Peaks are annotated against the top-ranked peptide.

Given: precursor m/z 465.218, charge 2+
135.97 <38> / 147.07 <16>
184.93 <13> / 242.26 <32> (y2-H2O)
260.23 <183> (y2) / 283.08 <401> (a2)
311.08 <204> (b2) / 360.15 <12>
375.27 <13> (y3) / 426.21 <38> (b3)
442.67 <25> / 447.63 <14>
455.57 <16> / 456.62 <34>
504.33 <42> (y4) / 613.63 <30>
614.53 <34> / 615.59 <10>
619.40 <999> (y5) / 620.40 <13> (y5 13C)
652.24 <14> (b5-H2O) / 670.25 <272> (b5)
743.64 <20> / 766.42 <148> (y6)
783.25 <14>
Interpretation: YFDEDLK
Reliability: 99%
Modified residues: none | Formula: C43H60N8O15 | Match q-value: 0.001 | Protein: Universal stress related protein (RL1868, Q1MI48) | Residues: 14-20 | Protein's organism: Rhizobium johnstonii | Observed mass: 928.421 Da

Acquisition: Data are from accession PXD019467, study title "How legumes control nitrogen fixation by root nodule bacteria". Sample species: Rhizobium johnstonii 3841. Recorded for this sample: strain: 3841; material: bacterial cells (nodule bacteroids mixed with free-living cells); mix: unlabelled pea nodule bacteroids vs 15N-labelled free-living cells (AMS with succinate). Enzymatic digestion was performed using trypsin. Note that the data were acquired on LTQ Orbitrap with CID fragmentation. Fragments were measured at unit resolution, so match them within 0.5 m/z.